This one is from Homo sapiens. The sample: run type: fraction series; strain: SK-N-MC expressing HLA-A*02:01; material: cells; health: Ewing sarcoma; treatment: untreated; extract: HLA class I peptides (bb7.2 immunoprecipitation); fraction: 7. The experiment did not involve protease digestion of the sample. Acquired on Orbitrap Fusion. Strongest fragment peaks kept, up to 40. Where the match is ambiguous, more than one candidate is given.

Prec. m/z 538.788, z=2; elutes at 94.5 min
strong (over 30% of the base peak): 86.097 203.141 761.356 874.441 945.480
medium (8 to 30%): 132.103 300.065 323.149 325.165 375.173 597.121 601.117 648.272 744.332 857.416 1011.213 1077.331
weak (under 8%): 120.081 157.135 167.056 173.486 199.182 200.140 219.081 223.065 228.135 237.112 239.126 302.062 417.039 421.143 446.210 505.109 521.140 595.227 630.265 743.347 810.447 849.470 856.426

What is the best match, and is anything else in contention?
NLM[Oxidation]ASDLIAL
Estimated probability: 99%
Other candidates: none

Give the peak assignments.
mz,ion
874.44,b8
86.10,L/I immonium
945.48,b9
203.14,y2
761.36,b7
132.10,y1
648.27,b6
744.33,b7-NH3
857.42,b8-NH3
375.17,b3
743.35,b7-H2O
421.14,internal-M[Oxidation]ASD
630.27,b6-H2O
219.08,internal-M[Oxidation]A
856.43,b8-H2O
810.45,b8-CH4SO
200.14,a2
446.21,b4
228.14,b2